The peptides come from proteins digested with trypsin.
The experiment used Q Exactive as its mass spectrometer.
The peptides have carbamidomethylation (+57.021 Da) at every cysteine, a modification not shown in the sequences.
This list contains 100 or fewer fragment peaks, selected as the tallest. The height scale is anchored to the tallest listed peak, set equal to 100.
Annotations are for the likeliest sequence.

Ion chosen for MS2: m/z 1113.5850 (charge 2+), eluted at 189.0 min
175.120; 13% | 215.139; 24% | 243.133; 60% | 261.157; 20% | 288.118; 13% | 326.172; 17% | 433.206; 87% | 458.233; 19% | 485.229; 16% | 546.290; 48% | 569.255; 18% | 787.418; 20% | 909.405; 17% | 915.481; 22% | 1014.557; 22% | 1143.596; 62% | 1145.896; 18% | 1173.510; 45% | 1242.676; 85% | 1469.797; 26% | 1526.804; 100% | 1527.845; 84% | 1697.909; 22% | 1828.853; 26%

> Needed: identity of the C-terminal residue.
The residue is lysine (K).

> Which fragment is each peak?
* 215.139 = a2
* 243.133 = b2
* 261.157 = y2
* 288.118 = int(TAD)
* 326.172 = b3-H2O
* 433.206 = y4
* 546.290 = y5
* 569.255 = b6-H2O
* 787.418 = y7
* 915.481 = y8
* 1014.557 = y9
* 1143.596 = y10
* 1242.676 = y11
* 1469.797 = y13
* 1526.804 = y14

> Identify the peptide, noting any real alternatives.
IETADGIGNIVEVQQLLGDNK (prob. 99%)

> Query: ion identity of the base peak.
It is y14 at m/z 1526.804: the last 14 residues (GNIVEVQQLLGDNK), charge 1+.

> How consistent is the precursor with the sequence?
The error is +0.7 ppm relative to the theoretical m/z of 1113.5842.

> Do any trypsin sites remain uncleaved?
No, none.